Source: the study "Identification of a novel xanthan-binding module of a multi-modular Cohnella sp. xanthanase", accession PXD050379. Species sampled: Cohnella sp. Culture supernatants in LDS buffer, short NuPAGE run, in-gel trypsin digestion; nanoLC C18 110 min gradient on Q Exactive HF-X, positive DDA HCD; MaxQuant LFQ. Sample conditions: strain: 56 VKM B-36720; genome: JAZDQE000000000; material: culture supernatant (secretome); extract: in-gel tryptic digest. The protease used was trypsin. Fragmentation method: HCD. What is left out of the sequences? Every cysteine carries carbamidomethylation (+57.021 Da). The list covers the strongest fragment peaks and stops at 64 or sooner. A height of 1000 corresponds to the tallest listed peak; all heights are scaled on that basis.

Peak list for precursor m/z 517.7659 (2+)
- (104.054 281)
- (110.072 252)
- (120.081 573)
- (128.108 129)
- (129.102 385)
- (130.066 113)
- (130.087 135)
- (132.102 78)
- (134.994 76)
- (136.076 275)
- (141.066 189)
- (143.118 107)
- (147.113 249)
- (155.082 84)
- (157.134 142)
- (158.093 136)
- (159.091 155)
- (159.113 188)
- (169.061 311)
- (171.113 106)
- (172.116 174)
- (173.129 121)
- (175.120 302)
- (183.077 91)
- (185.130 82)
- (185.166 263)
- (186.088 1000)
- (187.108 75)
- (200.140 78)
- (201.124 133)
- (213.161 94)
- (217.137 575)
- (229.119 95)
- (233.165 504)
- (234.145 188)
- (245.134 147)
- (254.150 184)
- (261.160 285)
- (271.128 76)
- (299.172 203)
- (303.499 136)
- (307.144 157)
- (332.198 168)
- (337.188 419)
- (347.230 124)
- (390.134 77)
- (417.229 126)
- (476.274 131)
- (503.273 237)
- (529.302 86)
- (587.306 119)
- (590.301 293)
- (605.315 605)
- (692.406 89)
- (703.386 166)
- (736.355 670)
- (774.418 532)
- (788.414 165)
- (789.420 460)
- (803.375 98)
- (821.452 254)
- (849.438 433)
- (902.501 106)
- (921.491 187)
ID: ANLMEELSK [near certain]
PTMs: none | Calculated mass: 1033.5114 Da | Mass error: +5.6 ppm | Protein match: Signal recognition particle receptor FtsY (ftsY, A0ABT6TJ27) | Position in protein: 217-225 | Neutral mass: 1033.517 Da | Order not shown by the fragments: A1-N2
Ion assignments: y1+ (147.113), y2+ (234.145), y3+ (347.230), y4+ (476.274), y5+ (605.315), y6+ (736.355), y7+ (849.438), b2+ (186.088), b3+ (299.172), y1-H2O+ (129.102), y1-NH3+ (130.087), y5-H2O+ (587.306), b2-NH3+ (169.061), a2+ (158.093), internal MEE (390.134), Imm-M (104.054)